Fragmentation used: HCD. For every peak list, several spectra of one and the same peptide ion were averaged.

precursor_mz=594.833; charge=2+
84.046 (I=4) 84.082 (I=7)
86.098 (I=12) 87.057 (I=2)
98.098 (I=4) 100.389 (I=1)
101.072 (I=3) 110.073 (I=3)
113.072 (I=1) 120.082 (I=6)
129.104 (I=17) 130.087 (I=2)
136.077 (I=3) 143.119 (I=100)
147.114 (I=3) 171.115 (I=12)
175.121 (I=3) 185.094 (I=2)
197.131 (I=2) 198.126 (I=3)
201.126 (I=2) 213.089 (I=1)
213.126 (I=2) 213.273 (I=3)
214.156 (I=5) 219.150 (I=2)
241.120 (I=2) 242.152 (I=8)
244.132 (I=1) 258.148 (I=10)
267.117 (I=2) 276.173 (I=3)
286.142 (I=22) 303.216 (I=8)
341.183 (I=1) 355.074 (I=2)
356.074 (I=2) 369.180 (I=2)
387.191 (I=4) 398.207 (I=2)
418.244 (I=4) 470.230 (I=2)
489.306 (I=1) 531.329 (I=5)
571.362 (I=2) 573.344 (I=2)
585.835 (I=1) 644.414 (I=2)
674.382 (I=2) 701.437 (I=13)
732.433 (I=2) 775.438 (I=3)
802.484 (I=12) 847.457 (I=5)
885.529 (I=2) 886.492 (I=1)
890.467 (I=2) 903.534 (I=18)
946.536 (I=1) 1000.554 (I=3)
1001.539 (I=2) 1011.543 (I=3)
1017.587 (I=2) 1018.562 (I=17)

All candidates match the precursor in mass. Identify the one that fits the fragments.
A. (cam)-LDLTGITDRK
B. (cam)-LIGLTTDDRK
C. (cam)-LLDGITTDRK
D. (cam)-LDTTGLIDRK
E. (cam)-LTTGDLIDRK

D.

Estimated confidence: 99%
Assignments: 147.114 (y1), 303.216 (y2), 418.244 (y3), 531.329 (y4), 644.414 (y5), 701.437 (y6), 802.484 (y7), 903.534 (y8), 1018.562 (y9), 171.115 (b1), 286.142 (b2), 387.191 (b3), 129.104 (y1-H2O), 130.087 (y1-NH3), 885.529 (y8-H2O), 1000.554 (y9-H2O), 1001.539 (y9-NH3), 369.180 (b3-H2O), 470.230 (b4-H2O), 143.119 (a1), 258.148 (a2), 585.835 (p-H2O++), 84.082 (K-NH3 immonium), 86.098 (L/I immonium)